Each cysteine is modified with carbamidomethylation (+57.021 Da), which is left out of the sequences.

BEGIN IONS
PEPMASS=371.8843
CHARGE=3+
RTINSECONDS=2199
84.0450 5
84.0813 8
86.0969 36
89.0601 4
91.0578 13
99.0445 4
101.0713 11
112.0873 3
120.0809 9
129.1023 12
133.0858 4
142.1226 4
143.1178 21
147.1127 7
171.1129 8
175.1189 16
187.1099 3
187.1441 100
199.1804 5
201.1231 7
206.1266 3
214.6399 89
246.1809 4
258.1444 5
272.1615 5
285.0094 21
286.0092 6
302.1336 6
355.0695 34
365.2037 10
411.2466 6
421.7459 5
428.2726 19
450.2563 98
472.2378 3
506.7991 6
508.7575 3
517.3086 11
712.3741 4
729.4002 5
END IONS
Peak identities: 175.1189 -> y1 +R; 428.2726 -> y3 +PR; 214.6399 -> y3 2+; 729.4002 -> y6 +SVD; 365.2037 -> y6 2+; 421.7459 -> y7 2+ +I; 450.2563 -> y8 2+ +G; 506.7991 -> y9 2+ +I; 272.1615 -> b3 +TIG; 411.2466 -> y3-NH3; 206.1266 -> y3-NH3 2+; 712.3741 -> y6-NH3; 187.1441 -> a2; 143.1178 -> internal-IG-CO; 171.1129 -> internal-IG; 201.1231 -> internal-IS; 258.1444 -> internal-GIS; 302.1336 -> internal-SVD; 86.0969 -> immonium L/I; 112.0873 -> immonium R-NH3
Best candidate: TIGISVDPRR [99%]
Calculated mass: 1112.6302 Da
Precursor error: +0.8 ppm
Matched intensity: 73%
Backbone bonds with an ion: 6 of 9
Organism: Homo sapiens
Neutral mass: 1112.631 Da

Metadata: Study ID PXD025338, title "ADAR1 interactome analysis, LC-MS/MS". The sample was sourced from Homo sapiens. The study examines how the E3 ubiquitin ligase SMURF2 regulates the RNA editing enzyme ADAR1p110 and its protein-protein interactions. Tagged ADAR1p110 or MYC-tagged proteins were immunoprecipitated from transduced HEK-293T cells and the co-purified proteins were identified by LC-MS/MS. Transduced HEK-293T cells lysed in 1% NP-40; anti-FLAG or anti-MYC immunoprecipitation, urea wash and 8 M urea elution; LC-MS/MS on Q Exactive, searched as human isoforms database. Sample details: strain: HEK-293T; material: cells. Proteolysis: trypsin. Fragmentation was carried out by HCD, with Q Exactive as the instrument.